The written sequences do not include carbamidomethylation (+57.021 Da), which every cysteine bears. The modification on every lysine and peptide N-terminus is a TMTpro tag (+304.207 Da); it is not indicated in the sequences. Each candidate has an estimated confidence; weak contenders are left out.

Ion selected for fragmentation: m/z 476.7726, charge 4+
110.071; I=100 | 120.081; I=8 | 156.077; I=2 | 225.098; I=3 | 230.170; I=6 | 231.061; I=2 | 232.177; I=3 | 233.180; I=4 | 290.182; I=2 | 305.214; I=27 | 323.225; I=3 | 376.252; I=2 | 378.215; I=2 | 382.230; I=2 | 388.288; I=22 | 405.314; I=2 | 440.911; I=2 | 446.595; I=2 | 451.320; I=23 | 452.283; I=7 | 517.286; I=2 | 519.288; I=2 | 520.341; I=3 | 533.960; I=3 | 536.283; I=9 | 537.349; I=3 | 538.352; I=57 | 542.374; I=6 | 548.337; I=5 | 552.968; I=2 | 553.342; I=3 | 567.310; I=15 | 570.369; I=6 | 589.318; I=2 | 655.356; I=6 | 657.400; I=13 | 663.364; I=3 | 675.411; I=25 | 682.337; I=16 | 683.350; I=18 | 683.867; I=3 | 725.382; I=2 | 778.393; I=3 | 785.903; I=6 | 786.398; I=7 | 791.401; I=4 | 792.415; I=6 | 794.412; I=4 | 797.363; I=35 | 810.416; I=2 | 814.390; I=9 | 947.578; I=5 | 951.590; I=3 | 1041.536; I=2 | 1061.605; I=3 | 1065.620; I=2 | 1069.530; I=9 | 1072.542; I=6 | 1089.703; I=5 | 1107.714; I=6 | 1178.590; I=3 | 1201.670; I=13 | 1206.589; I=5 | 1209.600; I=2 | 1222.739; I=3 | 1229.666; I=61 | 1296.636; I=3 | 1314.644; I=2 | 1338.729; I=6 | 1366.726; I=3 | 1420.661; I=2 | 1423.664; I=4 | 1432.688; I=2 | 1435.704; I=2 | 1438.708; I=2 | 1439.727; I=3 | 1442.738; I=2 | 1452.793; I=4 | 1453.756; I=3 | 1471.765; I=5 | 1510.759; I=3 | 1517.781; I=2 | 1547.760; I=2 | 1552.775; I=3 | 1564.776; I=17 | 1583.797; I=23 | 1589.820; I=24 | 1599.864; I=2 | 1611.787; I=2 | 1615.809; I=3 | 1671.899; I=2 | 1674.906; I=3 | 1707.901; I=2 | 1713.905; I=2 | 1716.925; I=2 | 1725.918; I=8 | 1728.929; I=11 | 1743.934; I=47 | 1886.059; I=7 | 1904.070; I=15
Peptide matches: {"FDDDKHSK": "99%"}
PTMs: only the fixed ones | Molecular formula: C66[13C]21H137N15[15N]6O25 | Theoretical neutral mass: 1903.0621 Da | Organism: Rattus norvegicus | Precursor neutral mass: 1903.061 Da
Peak assignments: 451.320: y1 | 538.352: y2 | 675.411: y3 | 1107.714: y4 | 1222.739: y5 | 446.595: y6^3+ | 1452.793: y7 | 452.283: b1 | 567.310: b2 | 682.337: b3 | 797.363: b4 | 1229.666: b5 | 1366.726: b6 | 683.867: b6^2+ | 1453.756: b7 | 520.341: y2-H2O | 657.400: y3-H2O | 1089.703: y4-H2O | 1201.670: a5 | 1338.729: a6 | 1904.070: precursor | 225.098: internal-HS | 231.061: internal-DD | 542.374: internal-KH-CO | 548.337: internal-DK | 570.369: internal-KH | 663.364: internal-DDK | 778.393: internal-DDDK | 110.071: immonium H | 120.081: immonium F | 305.214: cleaved tag

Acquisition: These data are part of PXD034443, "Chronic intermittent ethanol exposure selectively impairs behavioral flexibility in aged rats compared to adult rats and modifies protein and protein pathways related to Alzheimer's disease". Sampled organism(s): Rattus norvegicus. Experimental condition: material: hippocampus; time: aged (70 weeks old at start); tmt mix: ethanol gavage and water gavage rats; fraction: 4. The peptides result from digestion with trypsin. MS/MS acquired on Q Exactive HF.